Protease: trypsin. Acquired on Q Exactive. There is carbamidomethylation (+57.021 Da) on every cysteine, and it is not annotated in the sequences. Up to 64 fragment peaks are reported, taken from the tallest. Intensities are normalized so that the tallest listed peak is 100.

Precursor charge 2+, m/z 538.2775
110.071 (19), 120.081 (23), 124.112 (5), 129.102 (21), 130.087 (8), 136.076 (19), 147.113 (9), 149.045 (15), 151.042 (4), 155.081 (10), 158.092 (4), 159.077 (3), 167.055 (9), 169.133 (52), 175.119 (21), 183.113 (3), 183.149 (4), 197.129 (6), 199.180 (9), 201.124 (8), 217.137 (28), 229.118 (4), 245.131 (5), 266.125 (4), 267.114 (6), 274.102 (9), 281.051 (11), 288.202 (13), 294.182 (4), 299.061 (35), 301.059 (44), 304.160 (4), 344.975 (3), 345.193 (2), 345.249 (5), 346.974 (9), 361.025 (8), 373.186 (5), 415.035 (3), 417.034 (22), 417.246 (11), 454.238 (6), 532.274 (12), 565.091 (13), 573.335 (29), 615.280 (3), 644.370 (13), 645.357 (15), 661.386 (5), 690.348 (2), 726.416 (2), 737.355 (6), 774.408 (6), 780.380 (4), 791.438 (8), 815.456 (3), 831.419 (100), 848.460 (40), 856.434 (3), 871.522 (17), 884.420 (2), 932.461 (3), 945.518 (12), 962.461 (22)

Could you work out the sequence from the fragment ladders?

The neutral mass of the precursor (m/z 538.2775, 2+) is 1074.540 Da.

y series, reading in from the C-terminus, initial value water plus a proton (19.018):
y1 175.119: +156.101 = R
y2 288.202: +113.083 = L/I
y3 417.246: +129.044 = E
y4 532.274: +115.028 = D
y5 645.357: +113.083 = L/I
y6 774.408: +129.051 = E
y7 831.419: +57.011 = G
y8 962.461: +131.042 = M
From the last y ion to the whole peptide (MH+): 113.09 = L/I

Record: peptide LMGEIDELR, matched; mass 1074.538 Da, calculated. The ladders do not distinguish L from I.

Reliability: 99%
Assignments:
- y1, 175.119
- y2, 288.202
- y3, 417.246
- y4, 532.274
- y5, 645.357
- y6, 774.408
- y7, 831.419
- y8, 962.461
- b2, 245.131
- y1-NH3, 158.092
- a2, 217.137